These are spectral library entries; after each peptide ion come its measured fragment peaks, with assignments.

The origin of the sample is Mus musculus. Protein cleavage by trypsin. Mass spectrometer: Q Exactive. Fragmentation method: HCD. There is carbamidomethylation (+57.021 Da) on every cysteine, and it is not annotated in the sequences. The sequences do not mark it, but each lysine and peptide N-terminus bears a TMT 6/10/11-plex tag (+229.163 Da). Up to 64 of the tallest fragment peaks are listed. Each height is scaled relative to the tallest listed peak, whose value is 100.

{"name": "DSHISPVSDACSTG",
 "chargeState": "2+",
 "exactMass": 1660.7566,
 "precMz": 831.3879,
 "Mz": [110.072, 133.043, 157.061, 157.097, 158.118, 159.077, 169.134, 175.119, 177.087, 186.076, 187.071, 189.087, 197.129, 203.067, 228.098, 230.171, 232.075, 246.109, 248.071, 248.180, 266.150, 271.151, 274.103, 284.161, 285.148, 291.131, 304.162, 345.198, 347.102, 370.201, 373.197, 376.201, 376.276, 381.178, 385.206, 399.188, 404.235, 432.229, 433.733, 442.256, 469.269, 470.226, 474.237, 483.268, 486.220, 486.282, 517.778, 541.293, 551.279, 569.289, 575.791, 584.296, 619.814, 654.378, 682.373, 741.410, 751.395, 769.405, 789.468, 815.445, 822.919, 833.429, 937.531, 965.529],
 "y": [6, 16, 8, 6, 5, 8, 33, 8, 7, 8, 7, 9, 18, 7, 10, 45, 6, 7, 9, 9, 12, 16, 8, 18, 10, 5, 7, 26, 5, 6, 8, 26, 18, 10, 40, 30, 8, 25, 24, 7, 10, 7, 10, 12, 7, 6, 5, 27, 9, 100, 9, 26, 10, 14, 55, 6, 31, 60, 9, 7, 7, 6, 6, 7],
 "ann": ["H immonium", "C(cam) immonium", "", "", "", "y2-H2O", "int. PV-CO", "", "y2", "", "int. DA", "int. ST", "int. PV", "int. SD", "", "cleaved tag", "int. AC", "y3-H2O", "int. CS", "", "int. SPV-H2O", "", "int. SDA", "int. SPV", "", "", "", "b1", "int. DAC", "", "", "", "", "", "", "int. PVSD", "a2", "b2", "", "", "", "int. PVSDA", "", "b7 2+", "", "", "b8-H2O 2+", "a3", "b3-H2O", "b3", "", "b9 2+", "b10 2+", "a4", "b4", "a5", "b5-H2O", "b5", "", "", "", "", "a7", "b7"]}
Confidence: almost certain